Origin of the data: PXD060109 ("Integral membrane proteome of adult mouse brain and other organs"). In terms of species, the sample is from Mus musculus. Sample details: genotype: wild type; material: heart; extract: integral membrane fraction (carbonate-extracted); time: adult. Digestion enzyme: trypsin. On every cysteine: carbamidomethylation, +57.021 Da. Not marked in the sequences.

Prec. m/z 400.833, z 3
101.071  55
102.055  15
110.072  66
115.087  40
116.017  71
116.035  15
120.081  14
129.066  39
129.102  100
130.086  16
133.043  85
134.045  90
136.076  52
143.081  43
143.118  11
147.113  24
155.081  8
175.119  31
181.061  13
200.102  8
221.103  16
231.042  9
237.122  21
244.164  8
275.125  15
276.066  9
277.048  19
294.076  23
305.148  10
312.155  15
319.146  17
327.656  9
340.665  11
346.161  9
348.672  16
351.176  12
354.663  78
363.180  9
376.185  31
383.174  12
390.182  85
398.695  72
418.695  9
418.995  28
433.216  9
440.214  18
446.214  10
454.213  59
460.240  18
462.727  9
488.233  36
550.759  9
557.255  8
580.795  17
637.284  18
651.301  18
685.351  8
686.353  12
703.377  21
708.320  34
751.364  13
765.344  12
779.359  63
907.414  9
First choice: AAAHHYGAQCD
Match confidence: 99%
Mods: only the fixed ones; Molecular formula: C49H69N17O17S; Calculated mass: 1199.4778 Da; Bond coverage: 8 of 10; Taxon: Mus musculus; Order not fixed by the main ion series: A3-H4
Fragment annotation:
101.071  55 [imm Q]
102.055  15 [n/a]
110.072  66 [imm H]
115.087  40 [a2]
116.017  71 [n/a]
116.035  15 [y1-18]
120.081  14 [n/a]
129.066  39 [internal GA]
129.102  100 [n/a]
130.086  16 [n/a]
133.043  85 [imm C(cam)]
134.045  90 [y1]
136.076  52 [imm Y]
143.081  43 [b2]
143.118  11 [n/a]
147.113  24 [n/a]
155.081  8 [n/a]
175.119  31 [n/a]
181.061  13 [n/a]
200.102  8 [internal AQ]
221.103  16 [n/a]
231.042  9 [n/a]
237.122  21 [n/a]
244.164  8 [n/a]
275.125  15 [internal HH]
276.066  9 [y2-18]
277.048  19 [n/a]
294.076  23 [y2]
305.148  10 [n/a]
312.155  15 [n/a]
319.146  17 [n/a]
327.656  9 [n/a]
340.665  11 [n/a]
346.161  9 [internal AHH]
348.672  16 [n/a]
351.176  12 [b4]
354.663  78 [b7(2+)]
363.180  9 [n/a]
376.185  31 [n/a]
383.174  12 [n/a]
390.182  85 [b8(2+)]
398.695  72 [n/a]
418.695  9 [n/a]
418.995  28 [n/a]
433.216  9 [n/a]
440.214  18 [n/a]
446.214  10 [n/a]
454.213  59 [b9(2+)]
460.240  18 [a5]
462.727  9 [n/a]
488.233  36 [b5]
550.759  9 [n/a]
557.255  8 [n/a]
580.795  17 [n/a]
637.284  18 [n/a]
651.301  18 [b6]
685.351  8 [n/a]
686.353  12 [n/a]
703.377  21 [n/a]
708.320  34 [b7]
751.364  13 [a8]
765.344  12 [n/a]
779.359  63 [b8]
907.414  9 [b9]